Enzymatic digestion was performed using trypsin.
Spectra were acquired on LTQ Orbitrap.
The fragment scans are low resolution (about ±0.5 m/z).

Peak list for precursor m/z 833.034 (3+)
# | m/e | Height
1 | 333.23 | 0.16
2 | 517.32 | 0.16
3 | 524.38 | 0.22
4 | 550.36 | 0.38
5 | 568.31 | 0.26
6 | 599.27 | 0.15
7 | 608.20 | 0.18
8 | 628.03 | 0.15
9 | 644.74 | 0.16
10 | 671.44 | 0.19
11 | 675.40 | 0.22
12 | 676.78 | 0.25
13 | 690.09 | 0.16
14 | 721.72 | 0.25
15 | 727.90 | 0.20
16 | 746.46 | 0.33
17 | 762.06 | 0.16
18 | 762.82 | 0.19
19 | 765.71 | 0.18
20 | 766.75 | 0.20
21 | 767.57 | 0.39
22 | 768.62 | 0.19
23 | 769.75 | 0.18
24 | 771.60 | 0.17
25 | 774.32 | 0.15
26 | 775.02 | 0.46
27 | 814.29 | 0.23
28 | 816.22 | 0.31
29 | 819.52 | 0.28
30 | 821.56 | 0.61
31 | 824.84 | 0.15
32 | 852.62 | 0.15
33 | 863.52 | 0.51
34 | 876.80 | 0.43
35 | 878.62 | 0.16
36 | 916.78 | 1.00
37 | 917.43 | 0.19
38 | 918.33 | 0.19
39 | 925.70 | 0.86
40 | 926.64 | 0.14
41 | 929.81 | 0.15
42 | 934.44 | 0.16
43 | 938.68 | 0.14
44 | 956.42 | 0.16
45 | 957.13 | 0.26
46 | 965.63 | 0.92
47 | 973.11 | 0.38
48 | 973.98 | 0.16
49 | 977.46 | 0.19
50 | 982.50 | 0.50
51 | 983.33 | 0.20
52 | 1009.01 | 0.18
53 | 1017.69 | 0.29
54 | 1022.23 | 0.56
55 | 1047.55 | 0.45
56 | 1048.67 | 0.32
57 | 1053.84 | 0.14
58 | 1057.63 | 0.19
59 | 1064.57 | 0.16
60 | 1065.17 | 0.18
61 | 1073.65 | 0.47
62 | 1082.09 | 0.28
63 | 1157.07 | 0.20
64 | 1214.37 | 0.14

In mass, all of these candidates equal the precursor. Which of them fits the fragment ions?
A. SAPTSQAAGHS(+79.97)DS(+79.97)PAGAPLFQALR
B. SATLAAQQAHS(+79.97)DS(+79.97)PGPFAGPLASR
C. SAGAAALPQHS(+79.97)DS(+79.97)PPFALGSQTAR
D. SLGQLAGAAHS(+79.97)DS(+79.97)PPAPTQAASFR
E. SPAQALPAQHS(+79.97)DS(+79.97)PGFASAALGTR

It's E: SPAQALPAQHS(+79.97)DS(+79.97)PGFASAALGTR.

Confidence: good, 90%
Next best: S(+79.97)PAQALPAQHSDS(+79.97)PGFASAALGTR (speculative, 5%)
Peak annotations, taking the likeliest candidate: {"333.23": "y3", "517.32": "y5", "675.40": "y7", "746.46": "y8", "1047.55": "y11", "524.38": "y11^2+", "1214.37": "y12", "608.20": "y12^2+", "916.78": "y17^2+", "965.63": "y18^2+", "1022.23": "y19^2+", "1057.63": "y20^2+", "1157.07": "y22^2+", "568.31": "b6", "774.32": "b14^2+", "876.80": "b16^2+", "973.11": "y19-98^2+", "550.36": "b6-18", "676.78": "b13-98^2+", "977.46": "b20-98^2+", "1048.67": "y11 isotope"}